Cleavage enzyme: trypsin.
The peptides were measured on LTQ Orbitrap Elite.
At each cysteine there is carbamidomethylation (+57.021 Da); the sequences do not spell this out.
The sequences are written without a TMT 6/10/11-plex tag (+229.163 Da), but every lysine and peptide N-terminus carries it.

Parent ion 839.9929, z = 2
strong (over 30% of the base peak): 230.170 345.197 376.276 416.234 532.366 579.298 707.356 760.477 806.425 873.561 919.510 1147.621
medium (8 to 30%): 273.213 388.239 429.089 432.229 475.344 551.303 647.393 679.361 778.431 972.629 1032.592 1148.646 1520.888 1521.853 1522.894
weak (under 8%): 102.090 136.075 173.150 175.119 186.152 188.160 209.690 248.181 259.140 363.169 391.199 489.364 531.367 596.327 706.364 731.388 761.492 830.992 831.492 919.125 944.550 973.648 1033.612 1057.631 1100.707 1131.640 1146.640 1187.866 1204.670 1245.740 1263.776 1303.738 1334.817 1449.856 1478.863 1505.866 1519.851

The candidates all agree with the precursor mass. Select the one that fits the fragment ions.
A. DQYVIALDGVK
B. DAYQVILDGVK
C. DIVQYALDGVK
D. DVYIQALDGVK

DAYQVILDGVK, labeled B. Per candidate, the matched b and y ions number 9 for A, 15 for B, 9 for C and 9 for D.

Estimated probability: 99%
Peak labels:
m/z 376.276: y1
m/z 475.344: y2
m/z 532.366: y3
m/z 647.393: y4
m/z 760.477: y5
m/z 873.561: y6
m/z 972.629: y7
m/z 345.197: b1
m/z 416.234: b2
m/z 579.298: b3
m/z 707.356: b4
m/z 806.425: b5
m/z 919.510: b6
m/z 1032.592: b7
m/z 1147.621: b8
m/z 1245.740: y9-H2O
m/z 388.239: a2
m/z 551.303: a3
m/z 679.361: a4
m/z 778.431: a5
m/z 830.992: p-H2O^2+
m/z 363.169: internal AYQ
m/z 391.199: internal YQV
m/z 136.075: imm. Y
m/z 230.170: intact tag
m/z 831.492: p-H2O^2+ isotope